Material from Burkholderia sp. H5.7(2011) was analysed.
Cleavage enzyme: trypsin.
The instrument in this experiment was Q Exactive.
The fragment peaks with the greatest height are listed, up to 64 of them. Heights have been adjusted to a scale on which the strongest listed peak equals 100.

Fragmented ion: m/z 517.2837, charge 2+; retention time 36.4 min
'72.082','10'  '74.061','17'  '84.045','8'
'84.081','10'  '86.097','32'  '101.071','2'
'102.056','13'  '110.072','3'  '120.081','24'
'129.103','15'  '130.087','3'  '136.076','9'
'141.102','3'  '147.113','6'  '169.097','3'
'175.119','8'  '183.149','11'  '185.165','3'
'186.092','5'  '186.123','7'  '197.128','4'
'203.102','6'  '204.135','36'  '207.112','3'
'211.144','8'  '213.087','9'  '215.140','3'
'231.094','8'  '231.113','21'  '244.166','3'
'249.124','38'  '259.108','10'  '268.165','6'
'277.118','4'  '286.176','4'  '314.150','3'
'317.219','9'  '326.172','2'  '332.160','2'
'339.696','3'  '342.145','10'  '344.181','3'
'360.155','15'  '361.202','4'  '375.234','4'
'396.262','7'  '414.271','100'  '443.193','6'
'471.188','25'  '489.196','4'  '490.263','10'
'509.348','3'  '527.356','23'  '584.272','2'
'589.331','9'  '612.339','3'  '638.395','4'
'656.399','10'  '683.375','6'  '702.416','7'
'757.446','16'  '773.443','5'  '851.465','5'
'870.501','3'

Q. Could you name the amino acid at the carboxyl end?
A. Lysine, written K.

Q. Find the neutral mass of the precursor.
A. First m/z − 1.00728, then × 2: 1032.553 Da.

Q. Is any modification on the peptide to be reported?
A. None to report.

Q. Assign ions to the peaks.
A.
- y1 +K, 147.113
- y2 +G, 204.135
- y3 +L, 317.219
- y4 +P, 414.271
- y5 +I, 527.356
- y6 +E, 656.399
- y7 +T, 757.446
- b2 +EF, 277.118
- y1-H2O, 129.103
- y1-NH3, 130.087
- y2-H2O, 186.123
- y4-H2O, 396.262
- b2-H2O, 259.108
- b3-H2O, 360.155
- b4-H2O, 489.196
- a1, 102.056
- a2, 249.124
- internal IP-CO, 183.149
- internal IP, 211.144
- internal PLG, 268.165
- internal TEI-H2O, 326.172
- internal TEI, 344.181
- immonium T, 74.061
- immonium E-H2O, 84.045
- immonium K-NH3, 84.081
- immonium L/I, 86.097
- immonium F, 120.081

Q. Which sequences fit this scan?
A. EFTEIPLGK 99%

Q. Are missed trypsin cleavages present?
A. There are none.

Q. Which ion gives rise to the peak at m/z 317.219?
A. The ion y3 gives the peak at m/z 317.219; it corresponds to the last 3 residues (LGK), charge 1+.